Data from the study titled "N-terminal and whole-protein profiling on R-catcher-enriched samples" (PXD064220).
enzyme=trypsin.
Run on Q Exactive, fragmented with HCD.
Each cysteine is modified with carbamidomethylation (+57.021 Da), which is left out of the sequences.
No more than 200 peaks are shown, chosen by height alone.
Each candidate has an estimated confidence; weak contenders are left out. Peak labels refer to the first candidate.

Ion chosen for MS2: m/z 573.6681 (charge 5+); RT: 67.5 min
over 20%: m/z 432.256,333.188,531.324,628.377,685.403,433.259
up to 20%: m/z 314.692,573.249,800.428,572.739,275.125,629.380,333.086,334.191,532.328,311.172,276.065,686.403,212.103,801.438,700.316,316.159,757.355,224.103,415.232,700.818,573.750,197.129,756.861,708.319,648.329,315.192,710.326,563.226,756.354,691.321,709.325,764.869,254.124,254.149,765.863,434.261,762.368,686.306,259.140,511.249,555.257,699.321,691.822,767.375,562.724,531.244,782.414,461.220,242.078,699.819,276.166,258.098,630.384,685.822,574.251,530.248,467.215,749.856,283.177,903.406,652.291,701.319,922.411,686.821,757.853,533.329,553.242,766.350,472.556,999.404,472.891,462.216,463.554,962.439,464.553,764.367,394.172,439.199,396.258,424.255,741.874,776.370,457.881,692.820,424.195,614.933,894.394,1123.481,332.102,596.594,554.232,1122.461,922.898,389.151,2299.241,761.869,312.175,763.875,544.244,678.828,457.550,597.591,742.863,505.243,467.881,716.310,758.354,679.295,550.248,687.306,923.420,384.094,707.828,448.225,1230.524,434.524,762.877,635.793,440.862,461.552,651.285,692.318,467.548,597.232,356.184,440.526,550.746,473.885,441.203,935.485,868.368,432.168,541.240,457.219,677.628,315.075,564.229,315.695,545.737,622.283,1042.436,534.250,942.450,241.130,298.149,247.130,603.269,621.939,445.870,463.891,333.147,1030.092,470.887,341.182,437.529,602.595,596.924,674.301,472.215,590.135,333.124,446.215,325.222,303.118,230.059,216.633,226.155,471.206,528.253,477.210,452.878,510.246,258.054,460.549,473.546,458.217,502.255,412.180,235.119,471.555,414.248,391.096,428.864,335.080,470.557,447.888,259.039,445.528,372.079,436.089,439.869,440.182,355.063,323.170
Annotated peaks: internal PV = 197.129; internal PN = 212.103; y4^2 = 216.633; internal HP = 235.119; internal GPV = 254.149; y2-17 = 259.140; internal CD = 276.065; y2 = 276.166; internal PNV = 311.172; internal PNV iso1 = 312.175; y6^2 = 314.692; y6^2 iso1 = 315.192; y6^2 iso2 = 315.695; y3-17 = 316.159; internal GCN = 332.102; internal CDG = 333.086; y3 = 333.188; y3 iso1 = 334.191; internal ICD = 389.151; y4-18 = 414.248; y4-17 = 415.232; internal PNVI = 424.255; y4 = 432.256; y4 iso1 = 433.259; y4 iso2 = 434.261; y5 = 531.324; y5 iso1 = 532.328; y5 iso2 = 533.329; y6 = 628.377; y6 iso1 = 629.380; y6 iso2 = 630.384; y7 = 685.403; y7 iso1 = 686.403; b7 = 767.375; y8-17 = 782.414; y9-17 = 942.450
Match: AQEAPRNM[Oxidation]VHPNVICDGCNGPVVGTR
Reliability: strong, 85%
PTMs: oxidation on M8; Elemental formula: C116H190N40O39S3; Calculated mass: 2863.3276 Da; Explained intensity: 51%; Bonds covered: 7 of 25; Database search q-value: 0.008; Cleavage: one end was not made by the enzyme; Residues the ladder does not order: A1-N7, M8-N19, T25-R26